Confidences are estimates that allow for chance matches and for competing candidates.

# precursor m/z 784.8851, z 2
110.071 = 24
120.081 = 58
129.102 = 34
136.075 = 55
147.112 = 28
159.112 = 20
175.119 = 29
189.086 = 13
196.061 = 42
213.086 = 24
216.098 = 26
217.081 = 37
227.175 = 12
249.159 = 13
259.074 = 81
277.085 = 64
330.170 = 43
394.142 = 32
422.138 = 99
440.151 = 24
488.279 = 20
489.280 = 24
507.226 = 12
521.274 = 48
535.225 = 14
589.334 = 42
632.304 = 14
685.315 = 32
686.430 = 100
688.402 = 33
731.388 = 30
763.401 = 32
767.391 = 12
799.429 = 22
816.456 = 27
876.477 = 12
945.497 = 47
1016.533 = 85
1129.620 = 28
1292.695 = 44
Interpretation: EM[Oxidation]YLAEQVTNNLK
Probability correct: 99%
PTMs: oxidation on M2; Calculated monoisotopic mass: 1567.7552 Da; Protein match: Bromodomain-containing protein 7 (Brd7, O88665); Location: 582-594; Species: Mus musculus; Precursor neutral mass: 1567.756 Da
Peak annotations: y(1)-H2O at 129.102, imm(Y) at 136.075, y(1) at 147.112, b(2)-CH4SO at 213.086, internal TN at 216.098, b(2)-H2O at 259.074, b(2) at 277.085, b(3)-H2O at 422.138, b(3) at 440.151, y(4) at 488.279, b(4)-H2O at 535.225, y(5) at 589.334, y(6) at 688.402, y(7)-NH3 at 799.429, y(7) at 816.456, y(8) at 945.497, y(9) at 1016.533, y(10) at 1129.620, y(11) at 1292.695

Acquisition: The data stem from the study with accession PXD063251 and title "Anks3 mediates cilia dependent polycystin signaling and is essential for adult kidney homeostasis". The sample was taken from Mus musculus. Conditions of this sample: strain: Pkd1 flox/flox; Pax8rtTA; TetOCre; material: primary kidney cell culture; extract: anti-Anks3 immunoprecipitate, 75 kDa gel band. The sample was digested using trypsin. Acquisition was done on Q Exactive Plus.